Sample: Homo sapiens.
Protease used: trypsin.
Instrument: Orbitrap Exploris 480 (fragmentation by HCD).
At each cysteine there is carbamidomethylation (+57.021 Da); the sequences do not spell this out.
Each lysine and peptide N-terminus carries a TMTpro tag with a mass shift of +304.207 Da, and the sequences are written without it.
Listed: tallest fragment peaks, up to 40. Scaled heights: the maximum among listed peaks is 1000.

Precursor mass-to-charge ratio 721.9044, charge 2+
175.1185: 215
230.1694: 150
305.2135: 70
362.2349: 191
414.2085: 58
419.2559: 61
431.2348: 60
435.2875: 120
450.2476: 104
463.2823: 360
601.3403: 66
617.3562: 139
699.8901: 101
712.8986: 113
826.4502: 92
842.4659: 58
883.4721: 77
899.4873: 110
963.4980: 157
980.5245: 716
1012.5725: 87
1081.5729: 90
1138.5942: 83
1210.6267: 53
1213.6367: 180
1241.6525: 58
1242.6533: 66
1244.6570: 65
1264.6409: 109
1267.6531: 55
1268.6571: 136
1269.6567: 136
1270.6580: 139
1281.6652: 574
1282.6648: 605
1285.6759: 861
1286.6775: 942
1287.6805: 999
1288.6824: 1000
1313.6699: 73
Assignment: GTPGPQGIAGQR (very high)
Monoisotopic mass: 1441.7962 Da
Intensity explained: 30%
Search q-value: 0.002
Source protein: Collagen alpha-1(I) chain (COL1A1, P02452)
Location: 947-958
Protein's organism: Homo sapiens
Measured neutral mass: 1441.794 Da
Residues the ladder does not order: P5-Q6, A9-Q11
Ion assignments:
175.1185: 215 "y1"
230.1694: 150 "?"
305.2135: 70 "cleaved tag"
362.2349: 191 "b1"
414.2085: 58 "y4-NH3"
419.2559: 61 "?"
431.2348: 60 "y4"
435.2875: 120 "a2"
450.2476: 104 "?"
463.2823: 360 "b2"
601.3403: 66 "y6"
617.3562: 139 "b4"
699.8901: 101 "?"
712.8986: 113 "precursor-H2O²⁺"
826.4502: 92 "y8"
842.4659: 58 "b6"
883.4721: 77 "y9"
899.4873: 110 "b7"
963.4980: 157 "y10-NH3"
980.5245: 716 "y10"
1012.5725: 87 "b8"
1081.5729: 90 "y11"
1138.5942: 83 "?"
1210.6267: 53 "?"
1213.6367: 180 "?"
1241.6525: 58 "?"
1242.6533: 66 "?"
1244.6570: 65 "?"
1264.6409: 109 "?"
1267.6531: 55 "?"
1268.6571: 136 "?"
1269.6567: 136 "?"
1270.6580: 139 "?"
1281.6652: 574 "?"
1282.6648: 605 "?"
1285.6759: 861 "?"
1286.6775: 942 "?"
1287.6805: 999 "?"
1288.6824: 1000 "?"
1313.6699: 73 "?"